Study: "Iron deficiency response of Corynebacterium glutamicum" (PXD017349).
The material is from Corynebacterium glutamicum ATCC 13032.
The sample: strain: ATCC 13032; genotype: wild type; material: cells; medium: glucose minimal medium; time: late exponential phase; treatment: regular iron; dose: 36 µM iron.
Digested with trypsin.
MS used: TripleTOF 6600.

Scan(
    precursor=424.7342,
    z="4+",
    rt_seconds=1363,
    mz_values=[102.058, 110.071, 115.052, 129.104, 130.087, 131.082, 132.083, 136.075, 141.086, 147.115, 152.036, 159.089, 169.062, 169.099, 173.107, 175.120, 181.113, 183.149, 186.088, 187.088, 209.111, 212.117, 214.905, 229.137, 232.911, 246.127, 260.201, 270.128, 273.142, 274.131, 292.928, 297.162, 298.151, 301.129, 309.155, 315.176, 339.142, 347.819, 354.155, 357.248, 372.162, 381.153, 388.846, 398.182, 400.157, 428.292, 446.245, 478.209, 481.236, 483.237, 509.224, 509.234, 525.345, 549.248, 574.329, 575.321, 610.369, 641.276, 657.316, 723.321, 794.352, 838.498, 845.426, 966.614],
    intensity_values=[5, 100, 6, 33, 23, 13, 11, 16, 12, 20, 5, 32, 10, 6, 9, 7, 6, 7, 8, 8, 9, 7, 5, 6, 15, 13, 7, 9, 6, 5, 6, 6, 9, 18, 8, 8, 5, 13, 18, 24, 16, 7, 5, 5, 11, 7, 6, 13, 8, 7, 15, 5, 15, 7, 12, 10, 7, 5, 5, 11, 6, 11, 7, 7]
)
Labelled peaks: 129.104 -> y1-H2O+, 130.087 -> y1-NH3+, 147.115 -> y1+, 159.089 -> immonium W, 169.062 -> b2-NH3+, 186.088 -> b2+, 260.201 -> y2+, 357.248 -> y3+, 428.292 -> y4+, 525.345 -> y5+, 966.614 -> y9+
Leading candidate: GQASAEWKGQKPAPLK, 0.90
Modifications: none | Monoisotopic mass: 1694.9104 Da | Precursor error: -1.6 ppm | Bond coverage: 7 of 15 | From protein: Phosphomethylpyrimidine synthase (thiC, Q8NQW7) | Residues: 93-108 | Protein's organism: Corynebacterium glutamicum | Observed mass: 1694.908 Da